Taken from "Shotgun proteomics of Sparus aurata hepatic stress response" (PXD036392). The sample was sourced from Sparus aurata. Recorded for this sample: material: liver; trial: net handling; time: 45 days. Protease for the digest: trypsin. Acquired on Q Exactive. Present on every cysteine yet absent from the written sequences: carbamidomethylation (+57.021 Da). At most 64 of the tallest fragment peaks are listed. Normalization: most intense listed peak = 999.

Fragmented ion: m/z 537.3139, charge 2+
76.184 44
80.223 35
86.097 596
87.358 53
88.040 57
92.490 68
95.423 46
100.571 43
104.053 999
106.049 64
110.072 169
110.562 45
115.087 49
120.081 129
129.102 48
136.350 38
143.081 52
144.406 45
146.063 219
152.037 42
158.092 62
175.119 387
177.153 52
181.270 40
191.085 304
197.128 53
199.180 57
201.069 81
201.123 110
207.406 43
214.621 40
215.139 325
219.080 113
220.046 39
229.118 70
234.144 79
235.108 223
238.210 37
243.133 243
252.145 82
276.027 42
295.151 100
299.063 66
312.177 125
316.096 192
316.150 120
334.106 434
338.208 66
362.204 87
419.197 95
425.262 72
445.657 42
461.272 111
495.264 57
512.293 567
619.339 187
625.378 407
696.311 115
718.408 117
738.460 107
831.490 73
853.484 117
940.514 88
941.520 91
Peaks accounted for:
- 234.14: y2 +SK
- 362.20: y4 +GA
- 461.27: y5 +V
- 619.34: y7 +SA
- 718.41: y8 +V
- 831.49: y9 +I
- 243.13: b2 +EL
- 129.10: y1-H2O
- 338.21: b3-H2O
- 215.14: a2
- 86.10: imm(L/I)
Leading candidate: ELIVSAVGASK
Assignment confidence: 99%
Competing matches: -
PTMs: none | Formula: C47H84N12O16 | Monoisotopic mass: 1072.6128 Da | Error: +0.4 ppm | Bonds covered: 6 of 10 | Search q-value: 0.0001 | From protein: H15 domain-containing protein (LOC115593594, A0A671TSE9) | Position in protein: 34-44 | Protein's organism: Sparus aurata | Measured neutral mass: 1072.613 Da | Stretches of unproven order: E1-L2, S5-A6, G8-A9, S10-K11
Likely also present: MSDLLSIHR/2 at m/z 536.28, with y1 175.12, b2 219.08, y2 312.18, b3 334.11, y3 425.26, y4 512.29, y5 625.38, y6 738.46, y7 853.48, y8 940.51